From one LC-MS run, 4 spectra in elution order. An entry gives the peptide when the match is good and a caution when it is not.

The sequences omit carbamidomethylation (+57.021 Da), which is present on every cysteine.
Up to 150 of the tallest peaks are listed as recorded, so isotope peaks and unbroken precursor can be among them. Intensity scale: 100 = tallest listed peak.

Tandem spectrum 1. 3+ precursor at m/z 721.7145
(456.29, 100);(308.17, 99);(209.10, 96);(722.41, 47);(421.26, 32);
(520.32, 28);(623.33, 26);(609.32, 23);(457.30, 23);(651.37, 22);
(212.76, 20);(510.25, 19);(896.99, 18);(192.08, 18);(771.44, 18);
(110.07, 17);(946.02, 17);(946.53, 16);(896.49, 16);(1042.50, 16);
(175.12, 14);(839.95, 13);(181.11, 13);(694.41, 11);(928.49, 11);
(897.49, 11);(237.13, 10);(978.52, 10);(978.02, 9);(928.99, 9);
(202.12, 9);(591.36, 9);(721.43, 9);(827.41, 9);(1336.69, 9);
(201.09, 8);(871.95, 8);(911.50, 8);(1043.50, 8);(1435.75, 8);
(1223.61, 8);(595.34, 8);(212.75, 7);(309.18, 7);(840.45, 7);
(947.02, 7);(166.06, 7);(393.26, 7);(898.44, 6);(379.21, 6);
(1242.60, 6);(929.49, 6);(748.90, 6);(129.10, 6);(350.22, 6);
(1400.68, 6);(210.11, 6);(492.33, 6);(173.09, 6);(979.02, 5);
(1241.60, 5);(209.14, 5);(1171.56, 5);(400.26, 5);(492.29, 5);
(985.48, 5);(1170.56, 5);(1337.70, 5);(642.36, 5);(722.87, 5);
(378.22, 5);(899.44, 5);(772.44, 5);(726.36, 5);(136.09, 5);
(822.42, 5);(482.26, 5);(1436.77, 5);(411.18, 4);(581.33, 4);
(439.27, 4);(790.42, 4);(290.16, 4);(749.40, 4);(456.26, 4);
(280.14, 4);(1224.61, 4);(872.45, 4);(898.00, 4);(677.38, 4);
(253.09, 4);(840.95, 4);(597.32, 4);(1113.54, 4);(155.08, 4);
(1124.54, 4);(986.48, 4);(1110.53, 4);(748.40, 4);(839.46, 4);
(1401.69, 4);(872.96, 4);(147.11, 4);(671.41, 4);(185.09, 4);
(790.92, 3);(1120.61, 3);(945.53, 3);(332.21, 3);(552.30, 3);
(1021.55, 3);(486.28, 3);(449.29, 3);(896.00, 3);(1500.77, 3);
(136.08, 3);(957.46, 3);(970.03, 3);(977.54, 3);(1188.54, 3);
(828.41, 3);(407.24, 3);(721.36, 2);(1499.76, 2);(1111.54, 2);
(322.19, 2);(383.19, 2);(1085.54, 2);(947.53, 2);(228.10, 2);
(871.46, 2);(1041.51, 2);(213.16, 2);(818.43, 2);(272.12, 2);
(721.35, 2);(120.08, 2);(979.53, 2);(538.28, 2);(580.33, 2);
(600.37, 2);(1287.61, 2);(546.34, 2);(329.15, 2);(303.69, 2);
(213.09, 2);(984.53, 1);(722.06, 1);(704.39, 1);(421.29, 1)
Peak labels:
- 175.12: y1+
- 456.29: y4+
- 771.44: y7+
- 748.90: y14++
- 822.42: y15++
- 871.95: y16++
- 928.49: y17++
- 978.02: y18++
- 209.10: b2+
- 308.17: b3+
- 421.26: b4+
- 520.32: b5+
- 439.27: y4-NH3+
- 1336.69: y12-H2O+
- 790.42: y15-CH4SO++
- 839.95: y16-CH4SO++
- 896.49: y17-CH4SO++
- 946.02: y18-CH4SO++
- 290.16: b3-H2O+
- 181.11: a2+
- 393.26: a4+
- 492.33: a5+
- 155.08: internal AT-H2O
- 173.09: internal AT
- 185.09: internal PN[+0.9840]-CO
- 209.14: internal HV-CO
- 213.09: internal PN[+0.9840]
- 213.16: internal VI
- 237.13: internal HV
- 350.22: internal HVI
- 449.29: internal HVIV
- 110.07: immonium H
- 210.11: b2+ 13C
- 309.18: b3+ 13C
- 457.30: y4+ 13C
- 749.40: y14++ 13C
- 772.44: y7+ 13C
- 790.92: y15-CH4SO++ 13C
- 840.45: y16-CH4SO++ 13C
- 840.95: y16-CH4SO++ 13C2
- 872.45: y16++ 13C
- 872.96: y16++ 13C2
- 896.99: y17-CH4SO++ 13C
- 897.49: y17-CH4SO++ 13C2
- 898.00: y17-CH4SO++ 13C3
- 928.99: y17++ 13C
- 929.49: y17++ 13C2
- 946.53: y18-CH4SO++ 13C
- 947.02: y18-CH4SO++ 13C2
- 947.53: y18-CH4SO++ 13C3
- 978.52: y18++ 13C
- 979.02: y18++ 13C2
- 979.53: y18++ 13C3
- 1337.70: y12-H2O+ 13C
Candidate: AHVIVM[+15.9949]AATNRPN[+0.9840]SIDPALR (50%); else AHVIVM[+15.9949]AATN[+0.9840]RPNSIDPALR (35%); else none of these (15%)

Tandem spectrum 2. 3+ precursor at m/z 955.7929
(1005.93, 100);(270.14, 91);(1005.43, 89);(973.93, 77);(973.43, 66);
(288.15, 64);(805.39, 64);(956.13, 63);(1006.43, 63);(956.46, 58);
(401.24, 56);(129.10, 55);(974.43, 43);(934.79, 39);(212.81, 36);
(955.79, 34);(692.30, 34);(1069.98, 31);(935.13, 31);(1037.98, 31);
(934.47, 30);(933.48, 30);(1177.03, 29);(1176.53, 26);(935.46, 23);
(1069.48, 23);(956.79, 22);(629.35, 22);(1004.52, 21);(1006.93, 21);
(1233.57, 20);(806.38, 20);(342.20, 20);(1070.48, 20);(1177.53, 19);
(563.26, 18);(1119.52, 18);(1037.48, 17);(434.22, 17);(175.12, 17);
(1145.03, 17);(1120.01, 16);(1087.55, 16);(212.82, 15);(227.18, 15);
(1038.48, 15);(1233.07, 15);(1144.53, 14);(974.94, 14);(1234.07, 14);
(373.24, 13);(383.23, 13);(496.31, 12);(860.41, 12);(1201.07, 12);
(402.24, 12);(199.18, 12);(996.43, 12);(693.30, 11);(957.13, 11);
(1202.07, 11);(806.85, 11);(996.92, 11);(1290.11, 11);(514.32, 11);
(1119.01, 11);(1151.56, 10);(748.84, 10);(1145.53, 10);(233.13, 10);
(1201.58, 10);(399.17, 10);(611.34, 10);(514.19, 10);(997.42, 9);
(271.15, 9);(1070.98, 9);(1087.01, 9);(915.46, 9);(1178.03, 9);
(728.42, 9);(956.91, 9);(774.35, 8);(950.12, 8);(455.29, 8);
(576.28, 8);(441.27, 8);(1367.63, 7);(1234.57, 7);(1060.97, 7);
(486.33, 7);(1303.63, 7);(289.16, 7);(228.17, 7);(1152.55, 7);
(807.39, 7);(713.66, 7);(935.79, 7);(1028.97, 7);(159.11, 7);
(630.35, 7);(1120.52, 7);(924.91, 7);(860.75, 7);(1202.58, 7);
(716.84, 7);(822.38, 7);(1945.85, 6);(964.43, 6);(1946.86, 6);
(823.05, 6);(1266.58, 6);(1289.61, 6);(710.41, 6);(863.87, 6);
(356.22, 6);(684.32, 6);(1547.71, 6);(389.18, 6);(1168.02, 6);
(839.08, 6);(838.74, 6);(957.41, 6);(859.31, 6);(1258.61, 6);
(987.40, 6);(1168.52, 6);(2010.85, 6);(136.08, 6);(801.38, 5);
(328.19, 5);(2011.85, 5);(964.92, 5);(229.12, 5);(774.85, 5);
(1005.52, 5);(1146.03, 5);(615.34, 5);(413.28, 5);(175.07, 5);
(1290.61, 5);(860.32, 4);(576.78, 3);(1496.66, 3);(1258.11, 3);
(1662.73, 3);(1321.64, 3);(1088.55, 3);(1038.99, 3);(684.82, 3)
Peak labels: nothing assigned
Candidate: no peptide assigned

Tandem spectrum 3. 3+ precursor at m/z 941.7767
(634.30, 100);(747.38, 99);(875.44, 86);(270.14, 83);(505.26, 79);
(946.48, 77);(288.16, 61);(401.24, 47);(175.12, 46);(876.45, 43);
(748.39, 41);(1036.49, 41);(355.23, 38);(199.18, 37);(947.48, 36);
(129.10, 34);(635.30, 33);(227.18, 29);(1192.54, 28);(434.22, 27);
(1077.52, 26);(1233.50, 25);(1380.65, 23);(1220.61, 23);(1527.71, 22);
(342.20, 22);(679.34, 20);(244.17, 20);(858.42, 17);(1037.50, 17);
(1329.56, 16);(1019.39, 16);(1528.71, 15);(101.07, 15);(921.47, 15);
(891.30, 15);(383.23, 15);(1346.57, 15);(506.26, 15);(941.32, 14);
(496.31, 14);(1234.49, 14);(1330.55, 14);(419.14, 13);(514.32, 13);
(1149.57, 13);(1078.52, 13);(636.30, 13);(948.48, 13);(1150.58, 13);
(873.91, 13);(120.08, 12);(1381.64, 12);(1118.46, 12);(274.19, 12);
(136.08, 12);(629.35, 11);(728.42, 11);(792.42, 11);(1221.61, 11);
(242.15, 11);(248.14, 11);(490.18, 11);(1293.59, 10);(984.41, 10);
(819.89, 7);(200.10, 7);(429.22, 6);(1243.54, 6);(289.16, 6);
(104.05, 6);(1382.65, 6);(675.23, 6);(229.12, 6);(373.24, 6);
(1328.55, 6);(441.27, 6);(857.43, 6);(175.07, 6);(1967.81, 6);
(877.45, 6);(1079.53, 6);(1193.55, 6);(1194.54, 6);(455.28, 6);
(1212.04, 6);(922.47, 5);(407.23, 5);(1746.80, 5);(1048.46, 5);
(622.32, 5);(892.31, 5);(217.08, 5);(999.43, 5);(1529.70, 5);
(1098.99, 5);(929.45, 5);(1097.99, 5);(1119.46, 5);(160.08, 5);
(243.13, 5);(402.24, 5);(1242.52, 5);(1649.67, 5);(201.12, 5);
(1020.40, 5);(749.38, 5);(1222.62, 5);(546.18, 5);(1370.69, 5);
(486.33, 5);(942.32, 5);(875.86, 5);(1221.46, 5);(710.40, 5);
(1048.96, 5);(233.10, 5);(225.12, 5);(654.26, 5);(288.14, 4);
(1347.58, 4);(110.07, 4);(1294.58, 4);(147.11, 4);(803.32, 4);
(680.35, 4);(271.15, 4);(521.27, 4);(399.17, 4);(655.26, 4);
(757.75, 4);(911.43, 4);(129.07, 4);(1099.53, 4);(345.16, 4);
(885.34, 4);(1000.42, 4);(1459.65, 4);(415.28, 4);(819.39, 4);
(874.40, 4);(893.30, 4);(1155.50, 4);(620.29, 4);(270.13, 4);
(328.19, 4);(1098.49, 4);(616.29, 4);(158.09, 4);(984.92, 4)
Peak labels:
- 175.12: y1+
- 274.19: y2+
- 434.22: y3+
- 505.26: y4+
- 634.30: y5+
- 747.38: y6+
- 875.44: y7+
- 946.48: y8+
- 1077.52: y9+
- 1192.54: y10+
- 1293.59: y11+
- 1967.81: y16+
- 984.41: y16++
- 1048.46: y17++
- 1097.99: y18++
- 1155.50: y19++
- 1212.04: y20++
- 175.07: b2+
- 288.16: b3+
- 401.24: b4+
- 514.32: b5+
- 629.35: b6+
- 728.42: b7+
- 1746.80: b15+
- 873.91: b15++
- 158.09: y1-NH3+
- 616.29: y5-H2O+
- 857.43: y7-H2O+
- 858.42: y7-NH3+
- 429.22: y7-H2O++
- 929.45: y8-NH3+
- 270.14: b3-H2O+
- 383.23: b4-H2O+
- 496.31: b5-H2O+
- 710.40: b7-H2O+
- 373.24: a4+
- 486.33: a5+
- 199.18: internal IL-CO
- 200.10: internal AQ
- 201.12: internal SI
- 217.08: internal TD
- 225.12: internal LE-H2O
- 227.18: internal IL
- 229.12: internal LD
- 242.15: internal QL
- 243.13: internal LE
- 328.19: internal LDV
- 342.20: internal LLD
- 441.27: internal LLDV
- 455.28: internal ILLD
- 546.18: internal PW[+31.9898]DD
- 675.23: internal PW[+31.9898]DDE
- 101.07: immonium Q
- 104.05: immonium M
- 271.15: b3-H2O+ 13C
- 289.16: b3+ 13C
- 402.24: b4+ 13C
- 506.26: y4+ 13C
- 635.30: y5+ 13C
- 636.30: y5+ 13C2
- 748.39: y6+ 13C
- 749.38: y6+ 13C2
- 874.40: b15++ 13C
- 876.45: y7+ 13C
- 877.45: y7+ 13C2
- 947.48: y8+ 13C
- 948.48: y8+ 13C2
- 984.92: y16++ 13C
- 1048.96: y17++ 13C
- 1078.52: y9+ 13C
- 1079.53: y9+ 13C2
- 1098.49: y18++ 13C
- 1193.55: y10+ 13C
Candidate: SSILLDVKPW[+31.9898]DDETDMAQLEACVR (85%); else none of these (15%)
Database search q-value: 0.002; Residues whose order the peaks leave open: P9-E13

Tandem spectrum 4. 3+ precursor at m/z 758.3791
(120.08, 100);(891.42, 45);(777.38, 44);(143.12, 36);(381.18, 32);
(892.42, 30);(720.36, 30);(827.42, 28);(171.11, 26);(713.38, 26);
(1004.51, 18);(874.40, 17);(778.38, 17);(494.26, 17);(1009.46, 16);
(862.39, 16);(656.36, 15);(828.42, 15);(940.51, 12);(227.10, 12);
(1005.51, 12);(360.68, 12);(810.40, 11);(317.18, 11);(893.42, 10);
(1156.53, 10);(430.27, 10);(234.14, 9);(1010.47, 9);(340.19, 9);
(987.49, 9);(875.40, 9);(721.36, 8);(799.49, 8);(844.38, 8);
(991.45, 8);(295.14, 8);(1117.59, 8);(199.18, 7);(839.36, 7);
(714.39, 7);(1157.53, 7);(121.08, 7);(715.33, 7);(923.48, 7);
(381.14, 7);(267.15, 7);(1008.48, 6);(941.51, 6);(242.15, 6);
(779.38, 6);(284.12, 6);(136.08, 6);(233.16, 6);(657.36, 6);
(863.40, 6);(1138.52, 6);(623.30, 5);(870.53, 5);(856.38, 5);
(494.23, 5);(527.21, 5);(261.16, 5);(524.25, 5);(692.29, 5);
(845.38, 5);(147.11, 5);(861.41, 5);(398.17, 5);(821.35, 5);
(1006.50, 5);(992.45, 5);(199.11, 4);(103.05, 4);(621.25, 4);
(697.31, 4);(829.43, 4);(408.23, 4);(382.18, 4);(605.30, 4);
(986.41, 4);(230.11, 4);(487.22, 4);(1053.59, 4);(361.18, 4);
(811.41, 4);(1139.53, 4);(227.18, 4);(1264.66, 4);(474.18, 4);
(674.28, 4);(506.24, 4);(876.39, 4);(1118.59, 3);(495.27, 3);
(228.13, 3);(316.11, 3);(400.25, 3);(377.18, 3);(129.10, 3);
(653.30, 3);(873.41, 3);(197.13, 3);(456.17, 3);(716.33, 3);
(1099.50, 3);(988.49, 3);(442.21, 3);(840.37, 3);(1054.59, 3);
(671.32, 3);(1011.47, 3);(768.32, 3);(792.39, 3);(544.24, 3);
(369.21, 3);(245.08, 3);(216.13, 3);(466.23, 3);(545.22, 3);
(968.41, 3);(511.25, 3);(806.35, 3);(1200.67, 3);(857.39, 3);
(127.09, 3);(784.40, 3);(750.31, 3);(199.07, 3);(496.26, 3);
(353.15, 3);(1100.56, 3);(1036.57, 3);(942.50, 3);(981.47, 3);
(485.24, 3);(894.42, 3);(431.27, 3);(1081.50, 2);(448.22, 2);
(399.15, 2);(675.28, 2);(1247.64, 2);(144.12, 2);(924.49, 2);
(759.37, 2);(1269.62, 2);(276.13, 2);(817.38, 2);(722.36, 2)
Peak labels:
- 147.11: y1+
- 234.14: y2+
- 381.18: y3+
- 494.26: y4+
- 623.30: y5+
- 720.36: y6+
- 360.68: y6++
- 777.38: y7+
- 891.42: y8+
- 1004.51: y9+
- 1117.59: y10+
- 1264.66: y11+
- 171.11: b2+
- 242.15: b3+
- 715.33: b8+
- 862.39: b9+
- 1009.46: b10+
- 1156.53: b11+
- 1269.62: b12+
- 129.10: y1-H2O+
- 216.13: y2-H2O+
- 317.18: y3-CH4SO+
- 430.27: y4-CH4SO+
- 605.30: y5-H2O+
- 656.36: y6-CH4SO+
- 713.38: y7-CH4SO+
- 827.42: y8-CH4SO+
- 873.41: y8-H2O+
- 874.40: y8-NH3+
- 940.51: y9-CH4SO+
- 1053.59: y10-CH4SO+
- 1100.56: y10-NH3+
- 1200.67: y11-CH4SO+
- 1247.64: y11-NH3+
- 697.31: b8-H2O+
- 844.38: b9-H2O+
- 991.45: b10-H2O+
- 1138.52: b11-H2O+
- 143.12: a2+
- 981.47: a10+
- 199.11: internal PE-CO
- 199.18: internal LI-CO
- 227.10: internal PE
- 227.18: internal LI
- 228.13: internal IN
- 230.11: internal TGA
- 233.16: internal FL-CO
- 245.08: internal N[+0.9840]E
- 261.16: internal FL
- 267.15: internal FF-CO
- 276.13: internal GAF
- 284.12: internal GPE
- 295.14: internal FF
- 316.11: internal AN[+0.9840]E
- 340.19: internal PEI
- 377.18: internal TGAF
- 398.17: internal NGPE
- 408.23: internal FFL
- 442.21: internal FFF
- 487.22: internal PEIM[+15.9949]
- 120.08: immonium F
- 121.08: immonium F 13C
- 144.12: a2+ 13C
- 361.18: y6++ 13C
- 382.18: y3+ 13C
- 431.27: y4-CH4SO+ 13C
- 495.27: y4+ 13C
- 657.36: y6-CH4SO+ 13C
- 716.33: b8+ 13C
- 721.36: y6+ 13C
- 722.36: y6+ 13C2
- 778.38: y7+ 13C
- 779.38: y7+ 13C2
- 828.42: y8-CH4SO+ 13C
- 829.43: y8-CH4SO+ 13C2
- 845.38: b9-H2O+ 13C
- 863.40: b9+ 13C
- 875.40: y8-NH3+ 13C
- 876.39: y8-NH3+ 13C2
- 892.42: y8+ 13C
- 893.42: y8+ 13C2
- 894.42: y8+ 13C3
- 941.51: y9-CH4SO+ 13C
- 942.50: y9-CH4SO+ 13C2
- 992.45: b10-H2O+ 13C
- 1005.51: y9+ 13C
- 1010.47: b10+ 13C
- 1011.47: b10+ 13C2
- 1054.59: y10-CH4SO+ 13C
- 1118.59: y10+ 13C
- 1157.53: b11+ 13C
Candidate: AVAN[+0.9840]ETGAFFFLINGPEIM[+15.9949]SK (90%)
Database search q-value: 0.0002; Residues whose order the peaks leave open: A1-V2, N4-A8

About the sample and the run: Antibody cross-linked to CNBr-activated Sepharose 4B, pull-down from membrane or nuclear extracts; target band excised from Coomassie-stained SDS-PAGE, in-gel digested; LC-MS/MS on Q Exactive or LTQ Orbitrap Velos. Sample conditions: material: SDS-PAGE gel band of immunoprecipitate; treatment: immunoprecipitation with monoclonal antibody; extract: antibody pull-down, in-gel digest. Proteins were cut into peptides with trypsin. Fragmentation type: HCD.